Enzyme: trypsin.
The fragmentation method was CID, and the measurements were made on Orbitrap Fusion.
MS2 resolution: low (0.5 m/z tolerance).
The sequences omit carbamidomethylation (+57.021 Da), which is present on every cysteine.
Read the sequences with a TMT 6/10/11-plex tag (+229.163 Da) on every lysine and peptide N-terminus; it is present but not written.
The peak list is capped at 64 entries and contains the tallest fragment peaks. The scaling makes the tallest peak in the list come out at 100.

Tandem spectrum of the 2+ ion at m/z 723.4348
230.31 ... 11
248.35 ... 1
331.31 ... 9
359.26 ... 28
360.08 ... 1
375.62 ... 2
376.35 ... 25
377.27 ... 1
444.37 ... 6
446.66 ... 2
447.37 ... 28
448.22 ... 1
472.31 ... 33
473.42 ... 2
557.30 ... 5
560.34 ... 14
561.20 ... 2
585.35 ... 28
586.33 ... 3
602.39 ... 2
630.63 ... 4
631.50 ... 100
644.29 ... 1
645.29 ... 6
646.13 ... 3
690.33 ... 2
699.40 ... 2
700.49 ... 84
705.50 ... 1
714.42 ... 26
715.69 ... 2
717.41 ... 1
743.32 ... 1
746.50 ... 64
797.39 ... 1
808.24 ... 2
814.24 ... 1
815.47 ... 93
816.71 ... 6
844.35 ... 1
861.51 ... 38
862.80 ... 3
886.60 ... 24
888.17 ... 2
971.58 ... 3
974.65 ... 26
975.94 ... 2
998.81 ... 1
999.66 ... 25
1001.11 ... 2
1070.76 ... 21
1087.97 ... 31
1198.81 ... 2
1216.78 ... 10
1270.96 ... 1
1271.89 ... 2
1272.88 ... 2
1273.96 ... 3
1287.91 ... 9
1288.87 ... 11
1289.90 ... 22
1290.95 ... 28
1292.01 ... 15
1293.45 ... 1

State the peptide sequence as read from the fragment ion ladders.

The 2+ precursor ion, m/z 723.4348, has neutral mass 1444.855 Da.

y series, C-terminal residue first, counted from water plus a proton (19.018):
y1 376.35: +357.33 = K(+229.16)
y2 447.37: +71.02 = A
y3 560.34: +112.97 = L/I
y4 631.50: +71.16 = A
y5 746.50: +115.00 = D
y6 861.51: +115.01 = D
y7 974.65: +113.14 = L/I
MH+ minus the last y ion: 471.21 = possibly E + L/I, or N + Q, after taking off the terminal +229.16 (order not shown)

b series, read from the N-terminus, beginning at a proton (1.007):
b1 359.26: +358.25 = E with the terminal +229.16
b2 472.31: +113.05 = L/I
b3 585.35: +113.04 = L/I
b4 700.49: +115.14 = D
b5 815.47: +114.98 = D
b6 886.60: +71.13 = A
b7 999.66: +113.06 = L/I
Mass difference, last b ion to MH+ minus H2O: 428.19 = possibly A + K(+229.16) (order not shown)

Answer: the peptide is ELIDDALAK, with calculated mass 1444.854 Da. The steps do not tell L from I, so the letters chosen there are not shown by the ladders.

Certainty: 99%
What each peak is: y_4 at 631.50, b_5 at 815.47, b_4 at 700.49, y_5 at 746.50, y_6 at 861.51, b_2 at 472.31, b_3 at 585.35, y_2 at 447.37, b_1 at 359.26, y_7 at 974.65, precursor-H2O^2 at 714.42, y_1 at 376.35, b_7 at 999.66, b_6 at 886.60, b_8 or y_8-NH3 at 1070.76, y_3 at 560.34, a_1 at 331.31, a_2 at 444.37, a_3 at 557.30, b_3+i at 586.33, a_7 at 971.58, y_3+i at 561.20, b_2+i at 473.42, y_2+i at 448.22, b_1+i at 360.08, y_1+i at 377.27